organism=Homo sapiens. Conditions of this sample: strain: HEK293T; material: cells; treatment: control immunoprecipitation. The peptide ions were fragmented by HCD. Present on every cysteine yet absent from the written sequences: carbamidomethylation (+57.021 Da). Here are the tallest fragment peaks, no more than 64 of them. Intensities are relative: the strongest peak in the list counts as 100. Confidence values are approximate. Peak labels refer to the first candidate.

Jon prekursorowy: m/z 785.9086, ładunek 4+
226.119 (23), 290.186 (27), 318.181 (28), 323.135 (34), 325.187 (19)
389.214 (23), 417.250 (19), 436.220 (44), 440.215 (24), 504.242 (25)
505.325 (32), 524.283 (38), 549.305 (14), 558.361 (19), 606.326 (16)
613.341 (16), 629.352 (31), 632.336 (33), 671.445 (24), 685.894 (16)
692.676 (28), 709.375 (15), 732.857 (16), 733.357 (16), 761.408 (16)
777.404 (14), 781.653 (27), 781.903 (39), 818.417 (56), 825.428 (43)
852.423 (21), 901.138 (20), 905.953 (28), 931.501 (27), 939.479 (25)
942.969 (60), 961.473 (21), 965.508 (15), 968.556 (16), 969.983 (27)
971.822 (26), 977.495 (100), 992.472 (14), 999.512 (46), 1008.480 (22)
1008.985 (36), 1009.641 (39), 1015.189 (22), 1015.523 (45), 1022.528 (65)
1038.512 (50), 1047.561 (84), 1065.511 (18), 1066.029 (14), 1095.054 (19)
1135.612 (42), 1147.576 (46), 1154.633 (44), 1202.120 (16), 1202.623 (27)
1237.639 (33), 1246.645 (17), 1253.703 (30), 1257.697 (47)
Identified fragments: b3 = 325.187, y3 = 389.214, b4 = 440.215, y4 = 504.242, y5 = 632.336, y17+++ = 692.676, b13++ = 709.375, y12++ = 761.408, prec-NH3++++ = 781.653, prec-NH3++++ isotope = 781.903, y6 = 818.417, y21+++ = 825.428, y23+++ = 901.138, y15++ = 905.953, y7 = 931.501, y24+++ = 939.479, y16-NH3++ = 961.473, y16++ = 969.983, y25+++ = 977.495, y26+++ = 1015.189, y26+++ isotope = 1015.523, y17++ = 1038.512, y18++ = 1095.054, y9 = 1147.576, y20++ = 1202.120, y20++ isotope = 1202.623, y21++ = 1237.639, y10 = 1246.645
Peptide call: PLNDNIATLLHQSSDKFVSELWKDVDR
Confidence: very strong
PTMs: none | Chemical formula: C139H218N38O45 | Calculated mass: 3139.5938 Da | Precursor error: +3.6 ppm | Matched intensity: 45% | Cleavages seen: 19 of 26 | From protein: Myosin-9 (MYH9, P35579) | Residues: 591-617 | Taxon: Homo sapiens | Neutral mass: 3139.605 Da